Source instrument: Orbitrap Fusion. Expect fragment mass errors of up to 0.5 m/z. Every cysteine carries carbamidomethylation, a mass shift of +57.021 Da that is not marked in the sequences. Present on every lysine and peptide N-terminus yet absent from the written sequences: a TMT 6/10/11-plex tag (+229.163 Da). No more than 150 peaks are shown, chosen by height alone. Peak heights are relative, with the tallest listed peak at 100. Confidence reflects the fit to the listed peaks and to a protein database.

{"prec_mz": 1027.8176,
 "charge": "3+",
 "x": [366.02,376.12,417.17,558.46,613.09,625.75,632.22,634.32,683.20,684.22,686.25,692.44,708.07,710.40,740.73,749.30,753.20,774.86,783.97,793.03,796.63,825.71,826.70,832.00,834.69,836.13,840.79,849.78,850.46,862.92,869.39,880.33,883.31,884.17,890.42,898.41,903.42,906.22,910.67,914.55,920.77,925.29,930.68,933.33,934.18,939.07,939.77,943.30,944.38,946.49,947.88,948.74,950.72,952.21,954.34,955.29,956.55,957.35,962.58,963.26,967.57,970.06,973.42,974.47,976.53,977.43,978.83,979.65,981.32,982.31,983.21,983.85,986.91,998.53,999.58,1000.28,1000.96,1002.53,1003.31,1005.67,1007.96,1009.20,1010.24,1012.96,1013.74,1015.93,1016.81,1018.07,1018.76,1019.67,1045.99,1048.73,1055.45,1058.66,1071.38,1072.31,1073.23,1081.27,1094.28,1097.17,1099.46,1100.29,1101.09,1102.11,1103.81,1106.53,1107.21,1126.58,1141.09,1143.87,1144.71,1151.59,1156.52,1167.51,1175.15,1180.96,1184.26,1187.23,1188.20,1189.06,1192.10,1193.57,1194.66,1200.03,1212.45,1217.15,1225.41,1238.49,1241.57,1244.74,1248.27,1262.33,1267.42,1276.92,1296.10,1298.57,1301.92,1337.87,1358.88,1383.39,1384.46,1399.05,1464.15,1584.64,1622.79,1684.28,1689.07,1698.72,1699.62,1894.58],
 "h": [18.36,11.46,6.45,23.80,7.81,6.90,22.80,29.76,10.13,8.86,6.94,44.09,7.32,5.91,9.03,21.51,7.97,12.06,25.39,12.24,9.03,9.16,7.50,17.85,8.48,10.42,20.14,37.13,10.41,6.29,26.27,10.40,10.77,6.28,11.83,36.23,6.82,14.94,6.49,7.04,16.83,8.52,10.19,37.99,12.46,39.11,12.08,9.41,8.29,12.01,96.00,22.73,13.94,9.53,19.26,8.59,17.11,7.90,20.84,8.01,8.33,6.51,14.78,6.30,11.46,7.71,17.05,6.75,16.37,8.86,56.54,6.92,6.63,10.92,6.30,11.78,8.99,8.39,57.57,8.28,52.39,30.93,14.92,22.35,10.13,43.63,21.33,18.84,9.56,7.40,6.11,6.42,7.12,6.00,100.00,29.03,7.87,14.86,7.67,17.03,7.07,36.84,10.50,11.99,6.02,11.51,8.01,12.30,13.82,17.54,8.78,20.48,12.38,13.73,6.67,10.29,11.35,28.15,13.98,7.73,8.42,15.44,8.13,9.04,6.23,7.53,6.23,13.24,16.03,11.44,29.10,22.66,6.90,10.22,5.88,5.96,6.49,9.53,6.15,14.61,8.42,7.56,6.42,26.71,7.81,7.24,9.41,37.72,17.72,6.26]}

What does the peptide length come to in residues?
Residue count: 26.

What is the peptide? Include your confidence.
SQLPTLEQDGGTQNPVSS[Phospho]PGM[Oxidation]SQELR
Chance of being right: 85%
Other contenders: SQLPTLEQDGGTQNPVS[Phospho]SPGM[Oxidation]SQELR (confidence 15%)

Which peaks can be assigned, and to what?
947.88  b16(2+)
692.44  y12(2+)
939.07  b16-18(2+)
933.33  y8
1698.72  b14
849.78  b14(2+)
1100.29  y9
898.41  b15(2+)
1187.23  y10
1584.64  b13
869.39  b6
783.97  b13-18(2+)
632.22  y5
749.30  y13(2+)
840.79  b14-18(2+)
1699.62  b14 iso1
978.83  y18(2+)
920.77  y17(2+)
1241.57  b9
1383.39  y12
1188.20  y10 iso1
934.18  y8 iso1
1126.58  b8
793.03  b13(2+)
998.53  b7
836.13  y7
1384.46  y12 iso1
999.58  b7 iso1
1225.41  b21(2+)
1298.57  b10

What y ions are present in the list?
y5, y7, y8, y9, y10, y12, y13, y17 and y18.